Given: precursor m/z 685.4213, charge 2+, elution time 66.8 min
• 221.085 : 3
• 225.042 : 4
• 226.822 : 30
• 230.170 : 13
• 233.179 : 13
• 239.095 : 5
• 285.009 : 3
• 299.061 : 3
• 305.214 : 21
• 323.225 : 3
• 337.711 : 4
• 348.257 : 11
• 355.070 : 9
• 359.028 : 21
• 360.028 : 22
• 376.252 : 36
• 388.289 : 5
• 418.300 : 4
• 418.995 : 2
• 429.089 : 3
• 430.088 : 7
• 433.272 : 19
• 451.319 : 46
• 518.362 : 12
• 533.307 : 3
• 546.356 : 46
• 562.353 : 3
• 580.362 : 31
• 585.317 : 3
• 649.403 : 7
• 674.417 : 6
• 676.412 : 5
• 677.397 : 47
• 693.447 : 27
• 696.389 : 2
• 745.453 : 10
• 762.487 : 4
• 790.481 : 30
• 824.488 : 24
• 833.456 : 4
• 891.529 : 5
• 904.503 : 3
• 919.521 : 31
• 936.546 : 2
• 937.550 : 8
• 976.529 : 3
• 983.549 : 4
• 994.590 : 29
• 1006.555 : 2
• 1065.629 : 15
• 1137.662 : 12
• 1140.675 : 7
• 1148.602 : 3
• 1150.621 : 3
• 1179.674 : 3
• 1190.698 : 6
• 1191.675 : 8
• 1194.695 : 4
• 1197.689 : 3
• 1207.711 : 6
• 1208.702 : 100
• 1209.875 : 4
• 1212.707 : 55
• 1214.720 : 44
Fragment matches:
mz,ion
451.32,y1
580.36,y2
693.45,y3
824.49,y4
994.59,y6
376.25,b1
433.27,b2
546.36,b3
677.40,b4
790.48,b5
919.52,b6
562.35,y2-H2O
348.26,a1
518.36,a3
649.40,a4
762.49,a5
891.53,a6
676.41,precursor-H2O²⁺
305.21,cleaved tag
Likeliest peptide: [TMTpro]-AGLMLEK[TMTpro]
Probability: 0.99
Molecular formula: C49[13C]14H110N10[15N]4O16S; Error: -1.1 ppm; Matched intensity: 48%; Bonds covered: 6 of 6; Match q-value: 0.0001; Order not fixed by the main ion series: none

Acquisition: Digestion enzyme: trypsin. Run on Orbitrap Fusion Lumos.